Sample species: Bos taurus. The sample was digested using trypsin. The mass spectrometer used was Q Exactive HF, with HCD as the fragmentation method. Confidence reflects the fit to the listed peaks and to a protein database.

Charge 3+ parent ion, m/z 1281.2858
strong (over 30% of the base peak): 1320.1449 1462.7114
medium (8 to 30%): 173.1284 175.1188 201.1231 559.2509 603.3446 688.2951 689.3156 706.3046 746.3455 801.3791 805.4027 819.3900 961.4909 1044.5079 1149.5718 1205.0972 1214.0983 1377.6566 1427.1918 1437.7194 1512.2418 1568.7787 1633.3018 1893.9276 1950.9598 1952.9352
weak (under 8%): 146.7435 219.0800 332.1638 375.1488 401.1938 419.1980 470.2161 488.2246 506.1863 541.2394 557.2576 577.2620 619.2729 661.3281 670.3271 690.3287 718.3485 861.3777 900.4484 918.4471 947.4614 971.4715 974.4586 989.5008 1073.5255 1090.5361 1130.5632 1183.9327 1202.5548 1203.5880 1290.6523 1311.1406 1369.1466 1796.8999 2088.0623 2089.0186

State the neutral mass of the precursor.
Using (m/z − 1.00728) × 3, the mass is 3840.836 Da.

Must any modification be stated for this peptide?
No, there is none to report.

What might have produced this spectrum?
#1 TVMSSAEIVAVDPDEPIHGPPFDFSLEGVSDSEVLR 99%

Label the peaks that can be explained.
175.1188 y1; 603.3446 y5; 805.4027 y7; 961.4909 y9; 1090.5361 y10; 1290.6523 y12; 1437.7194 y13; 1796.8999 y16; 1893.9276 y17; 947.4614 y17(2+); 1950.9598 y18; 1044.5079 y19(2+); 1149.5718 y21(2+); 1214.0983 y22(2+); 1377.6566 y25(2+); 1427.1918 y26(2+); 1462.7114 y27(2+); 1512.2418 y28(2+); 1568.7787 y29(2+); 1633.3018 y30(2+); 201.1231 b2; 332.1638 b3; 419.1980 b4; 577.2620 b6; 706.3046 b7; 819.3900 b8; 918.4471 b9; 989.5008 b10; 1203.5880 b12; 1320.1449 b25(2+); 1073.5255 y10-NH3; 1205.0972 y22-H2O(2+); 1369.1466 y25-NH3(2+); 488.2246 b5-H2O; 559.2509 b6-H2O; 688.2951 b7-H2O; 801.3791 b8-H2O; 900.4484 b9-H2O; 971.4715 b10-H2O; 1311.1406 b25-H2O(2+); 173.1284 a2; 219.0800 internal MS; 375.1488 internal SSAE

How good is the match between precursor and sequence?
The theoretical value, m/z 1281.2874, yields a relative error of -1.3 ppm.

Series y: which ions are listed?
y1, y5, y7, y9, y10, y12, y13, y16, y17, y18, y19, y21, y22, y25, y26, y27, y28, y29 and y30.